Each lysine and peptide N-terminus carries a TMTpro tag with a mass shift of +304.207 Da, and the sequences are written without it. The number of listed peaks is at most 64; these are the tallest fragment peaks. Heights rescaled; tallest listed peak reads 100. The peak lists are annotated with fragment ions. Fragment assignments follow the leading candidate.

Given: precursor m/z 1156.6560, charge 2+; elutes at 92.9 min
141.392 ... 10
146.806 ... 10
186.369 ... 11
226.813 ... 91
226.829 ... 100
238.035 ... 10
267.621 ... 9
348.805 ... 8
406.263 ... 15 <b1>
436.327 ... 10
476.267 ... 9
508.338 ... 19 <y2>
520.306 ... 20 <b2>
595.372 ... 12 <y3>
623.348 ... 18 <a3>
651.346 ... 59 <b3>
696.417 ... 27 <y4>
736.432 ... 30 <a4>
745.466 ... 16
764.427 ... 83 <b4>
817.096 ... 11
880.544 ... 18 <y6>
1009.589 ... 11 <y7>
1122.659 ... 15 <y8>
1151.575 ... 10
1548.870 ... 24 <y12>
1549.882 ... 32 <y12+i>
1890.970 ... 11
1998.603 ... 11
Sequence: TNMIPTEVLEAITSGK
Certainty: almost certain
PTMs: only the fixed ones | Molecular formula: C89[13C]14H176N20[15N]4O32S | Precursor mass error: +0.9 ppm | Protein: Endolytic murein transglycosylase (mltG, Q6MRF5) | Residues: 93-108 | Organism: Bdellovibrio bacteriovorus | Neutral mass: 2311.297 Da | Order not fixed by the main ion series: P5-V8, A11-I12, G15-K16

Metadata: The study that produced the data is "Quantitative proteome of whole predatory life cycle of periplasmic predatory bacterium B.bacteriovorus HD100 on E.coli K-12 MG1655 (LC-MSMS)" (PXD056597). The sample is from Bdellovibrio bacteriovorus HD100. Protease: trypsin. Measured on Orbitrap Fusion Lumos.